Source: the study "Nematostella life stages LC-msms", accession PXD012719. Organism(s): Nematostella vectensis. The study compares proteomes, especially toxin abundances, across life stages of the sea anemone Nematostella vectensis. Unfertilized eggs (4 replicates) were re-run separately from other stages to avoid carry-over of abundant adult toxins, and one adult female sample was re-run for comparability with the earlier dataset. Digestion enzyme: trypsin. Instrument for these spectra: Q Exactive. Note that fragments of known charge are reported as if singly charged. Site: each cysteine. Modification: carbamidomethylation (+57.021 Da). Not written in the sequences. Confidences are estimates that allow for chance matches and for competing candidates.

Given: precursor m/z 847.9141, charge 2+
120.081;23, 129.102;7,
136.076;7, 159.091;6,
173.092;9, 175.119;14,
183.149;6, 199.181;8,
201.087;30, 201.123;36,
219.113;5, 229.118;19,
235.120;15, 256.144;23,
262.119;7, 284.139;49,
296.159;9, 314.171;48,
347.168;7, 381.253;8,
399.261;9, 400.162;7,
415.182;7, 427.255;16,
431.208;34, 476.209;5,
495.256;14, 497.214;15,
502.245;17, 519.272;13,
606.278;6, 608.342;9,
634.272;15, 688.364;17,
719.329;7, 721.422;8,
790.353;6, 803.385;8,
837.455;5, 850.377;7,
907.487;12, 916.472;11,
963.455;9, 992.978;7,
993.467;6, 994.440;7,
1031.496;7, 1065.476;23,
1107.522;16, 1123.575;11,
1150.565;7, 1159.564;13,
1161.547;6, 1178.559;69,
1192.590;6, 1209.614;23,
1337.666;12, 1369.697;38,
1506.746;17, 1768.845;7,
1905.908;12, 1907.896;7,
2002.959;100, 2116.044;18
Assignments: [(120.081, "immonium F"), (129.102, "y1-18"), (201.123, "a2"), (229.118, "b2"), (415.182, "b4"), (495.256, "y4"), (608.342, "y5"), (721.422, "y6"), (907.487, "y8"), (1192.590, "y11-17"), (1209.614, "y11"), (1337.666, "y13")]
Sequence: DLEGASNTADLLNSFK - firm
Mods: none
Molecular formula: C72H115N19O28
Theoretical neutral mass: 1693.8159 Da
Intensity explained: 17%
Bonds covered: 8 of 15
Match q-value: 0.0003
Protein match: Catenin alpha (NEMVEDRAFT_v1g82641, A7RIF5)
Location: 148-163
Taxon: Nematostella vectensis